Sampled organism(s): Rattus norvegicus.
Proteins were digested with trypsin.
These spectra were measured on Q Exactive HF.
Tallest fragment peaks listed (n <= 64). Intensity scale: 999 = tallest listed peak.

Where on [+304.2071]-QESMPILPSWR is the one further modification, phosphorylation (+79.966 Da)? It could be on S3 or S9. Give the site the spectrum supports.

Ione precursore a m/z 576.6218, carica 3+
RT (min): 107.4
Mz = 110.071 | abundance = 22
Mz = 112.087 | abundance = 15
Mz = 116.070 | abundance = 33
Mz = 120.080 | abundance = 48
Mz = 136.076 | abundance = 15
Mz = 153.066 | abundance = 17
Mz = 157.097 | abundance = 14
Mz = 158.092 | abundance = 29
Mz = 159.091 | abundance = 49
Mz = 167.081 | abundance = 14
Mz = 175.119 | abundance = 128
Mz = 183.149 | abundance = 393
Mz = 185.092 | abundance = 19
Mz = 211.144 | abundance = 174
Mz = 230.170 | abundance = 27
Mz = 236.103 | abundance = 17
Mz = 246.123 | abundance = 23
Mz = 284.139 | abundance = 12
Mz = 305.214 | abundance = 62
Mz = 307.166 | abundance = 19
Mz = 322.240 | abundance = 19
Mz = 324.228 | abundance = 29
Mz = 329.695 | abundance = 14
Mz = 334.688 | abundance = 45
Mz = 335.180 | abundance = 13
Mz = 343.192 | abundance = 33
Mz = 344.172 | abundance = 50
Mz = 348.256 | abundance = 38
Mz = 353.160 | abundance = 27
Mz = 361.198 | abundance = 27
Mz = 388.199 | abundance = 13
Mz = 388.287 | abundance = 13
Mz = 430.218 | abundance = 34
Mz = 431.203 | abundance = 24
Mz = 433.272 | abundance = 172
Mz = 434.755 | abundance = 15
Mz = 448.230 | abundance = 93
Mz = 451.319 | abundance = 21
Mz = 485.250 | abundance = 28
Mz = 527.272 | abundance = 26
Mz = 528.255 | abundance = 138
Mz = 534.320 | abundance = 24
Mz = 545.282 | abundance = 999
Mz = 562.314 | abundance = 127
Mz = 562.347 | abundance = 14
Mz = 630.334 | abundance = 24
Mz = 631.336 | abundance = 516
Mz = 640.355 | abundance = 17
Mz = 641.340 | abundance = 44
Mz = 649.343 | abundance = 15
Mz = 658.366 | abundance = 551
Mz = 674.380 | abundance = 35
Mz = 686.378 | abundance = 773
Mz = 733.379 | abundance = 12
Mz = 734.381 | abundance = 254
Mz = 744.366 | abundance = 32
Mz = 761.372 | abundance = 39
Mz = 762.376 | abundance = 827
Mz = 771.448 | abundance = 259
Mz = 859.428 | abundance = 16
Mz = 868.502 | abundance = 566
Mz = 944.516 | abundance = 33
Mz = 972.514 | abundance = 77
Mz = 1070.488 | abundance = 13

The modification lies on S3, hence [+304.2071]-QES[+79.9663]MPILPSWR. y5 at 658.366, y6 at 771.448 and y7 at 868.502 can be matched with the modification on S3, but not with it on S9.

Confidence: secure, 99%
Labelled peaks: y4 = 545.282; b4-H3PO4 = 762.376; y7 = 868.502; y5 = 658.366; b3-H3PO4 = 631.336; internal-PI-CO = 183.149; y6 = 771.448; internal-PI = 211.144; b1 = 433.272; y4-NH3 = 528.255; y1 = 175.119; b2 = 562.314; y3 = 448.230; b6-H3PO4 = 972.514; whole tag = 305.214; y2-NH3 = 344.172; imm(W) = 159.091; y5-NH3 = 641.340; y3-H2O = 430.218; y1-NH3 = 158.092; internal-PIL = 324.228; y2 = 361.198; y4-H2O = 527.272; a2 = 534.320; y3-NH3 = 431.203; internal-PS = 185.092; y5-H2O = 640.355; b5-H3PO4 = 859.428; y7++ = 434.755; imm(R-NH3) = 112.087; internal-PS-H2O = 167.081; internal-PS-CO = 157.097; b6 = 1070.488